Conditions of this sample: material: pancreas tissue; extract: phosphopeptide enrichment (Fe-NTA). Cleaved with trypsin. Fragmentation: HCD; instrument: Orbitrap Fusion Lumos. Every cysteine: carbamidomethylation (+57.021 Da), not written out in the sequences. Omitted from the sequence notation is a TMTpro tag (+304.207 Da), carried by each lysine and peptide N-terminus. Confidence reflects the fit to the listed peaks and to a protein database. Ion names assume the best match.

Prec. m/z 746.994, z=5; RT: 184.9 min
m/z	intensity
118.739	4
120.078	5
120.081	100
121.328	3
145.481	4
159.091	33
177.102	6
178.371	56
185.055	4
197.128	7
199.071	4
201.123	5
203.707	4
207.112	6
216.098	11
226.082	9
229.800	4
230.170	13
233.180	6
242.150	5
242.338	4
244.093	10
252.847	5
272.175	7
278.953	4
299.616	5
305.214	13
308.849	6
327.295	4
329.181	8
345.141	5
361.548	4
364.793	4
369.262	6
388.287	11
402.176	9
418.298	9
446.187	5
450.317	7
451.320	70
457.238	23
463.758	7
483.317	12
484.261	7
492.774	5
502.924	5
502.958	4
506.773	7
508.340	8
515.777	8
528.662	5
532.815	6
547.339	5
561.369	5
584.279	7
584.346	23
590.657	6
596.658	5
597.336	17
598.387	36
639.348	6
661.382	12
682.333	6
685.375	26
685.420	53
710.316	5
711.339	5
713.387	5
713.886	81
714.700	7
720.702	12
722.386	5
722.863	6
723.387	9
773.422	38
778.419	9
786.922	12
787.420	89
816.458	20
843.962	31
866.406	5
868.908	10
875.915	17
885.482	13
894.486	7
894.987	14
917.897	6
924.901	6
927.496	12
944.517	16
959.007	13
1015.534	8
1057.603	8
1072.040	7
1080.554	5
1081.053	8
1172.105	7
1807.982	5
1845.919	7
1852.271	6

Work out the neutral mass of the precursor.
It is 3729.934 Da, since (m/z − 1.00728) × 5 gives that value.

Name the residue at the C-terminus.
K (lysine).

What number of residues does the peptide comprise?
24 residues long.

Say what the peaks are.
451.32 -> y(1), 598.39 -> y(2), 685.42 -> y(3), 816.46 -> y(4), 944.52 -> y(5), 1057.60 -> y(6), 369.26 -> b(1)^2+, 483.32 -> b(3)^2+, 584.35 -> b(5)^2+, 685.38 -> b(7)^2+, 713.89 -> b(8)^2+, 787.42 -> b(9)^2+, 843.96 -> b(10)^2+, 894.49 -> b(11)^2+, 959.01 -> b(12)^2+, 1080.55 -> b(14)^2+, 927.50 -> y(5)-NH3, 463.76 -> y(5)-H2O^2+, 778.42 -> b(9)-H2O^2+, 885.48 -> b(11)-H2O^2+, 1072.04 -> b(14)-NH3^2+, 1172.11 -> b(16)-NH3^2+, 201.12 -> int(LS), 216.10 -> int(SQ), 226.08 -> int(EN-H2O), 242.15 -> int(IQ), 244.09 -> int(EN), 329.18 -> int(LSQ), 345.14 -> int(TEN), 402.18 -> int(SQW), 120.08 -> F immonium, 159.09 -> W immonium, 305.21 -> whole tag, 894.99 -> b(11)^2+ M+1, 1081.05 -> b(14)^2+ M+1

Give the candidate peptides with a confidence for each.
KIDSDSDGFLTENELSQWIQMSFK (99%)

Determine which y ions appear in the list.
y1, y2, y3, y4, y5 and y6.

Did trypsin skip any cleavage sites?
Missed cleavages: 1; C-terminal to K1.